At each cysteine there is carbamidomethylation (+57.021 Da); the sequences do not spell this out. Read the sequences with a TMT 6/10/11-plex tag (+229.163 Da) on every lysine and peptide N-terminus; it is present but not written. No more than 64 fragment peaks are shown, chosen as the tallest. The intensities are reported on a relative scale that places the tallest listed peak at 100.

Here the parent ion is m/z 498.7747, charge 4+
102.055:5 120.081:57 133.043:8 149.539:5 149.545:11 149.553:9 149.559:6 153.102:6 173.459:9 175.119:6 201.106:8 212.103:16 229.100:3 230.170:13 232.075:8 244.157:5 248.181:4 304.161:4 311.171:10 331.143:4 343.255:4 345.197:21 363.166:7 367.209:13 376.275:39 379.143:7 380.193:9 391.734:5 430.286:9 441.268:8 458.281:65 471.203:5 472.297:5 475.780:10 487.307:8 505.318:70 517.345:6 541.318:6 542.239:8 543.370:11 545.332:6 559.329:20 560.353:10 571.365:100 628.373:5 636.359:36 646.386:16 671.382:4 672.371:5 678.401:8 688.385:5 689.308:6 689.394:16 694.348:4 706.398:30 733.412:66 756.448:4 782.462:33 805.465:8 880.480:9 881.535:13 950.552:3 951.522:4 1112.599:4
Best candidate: DLLPNVCAFPMEK
Probability correct: 0.99
PTMs: only the fixed ones | Molecular formula: C84[13C]8H148N18[15N]2O24S2 | Theoretical neutral mass: 1991.0626 Da | Cleavages seen: 11 of 12 | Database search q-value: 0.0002
Explained peaks: b3 571.365; y2 505.318; y4 733.412; b2 458.281; imm. F 120.081; y1 376.275; y3 636.359; b5 782.462; b1 345.197; int PN 212.103; y4 2+ 367.209; intact tag 230.170; b6 881.535; a3 543.370; int PNV 311.171; a2 430.286; y5 880.480; y2-H2O 487.307; imm. C(cam) 133.043; int PM-CO 201.106; int PNVCA 542.239; int CA 232.075; int CAF 379.143; int PNVCAF 689.308; y2-H2O 2+ 244.157; imm. E 102.055; int PNVC 471.203; y6 951.522; int VCA 331.143; b8 1112.599; int PM 229.100

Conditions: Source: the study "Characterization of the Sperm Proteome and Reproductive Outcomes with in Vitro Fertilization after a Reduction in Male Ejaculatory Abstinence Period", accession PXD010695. In terms of species, the sample is from Homo sapiens. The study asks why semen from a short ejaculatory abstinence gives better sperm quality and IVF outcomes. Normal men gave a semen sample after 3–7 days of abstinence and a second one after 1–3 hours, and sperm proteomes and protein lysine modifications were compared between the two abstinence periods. The sample: material: sperm from semen; clinical group: normal. The sample was digested using trypsin. Instrument: Orbitrap Fusion (fragmentation by HCD).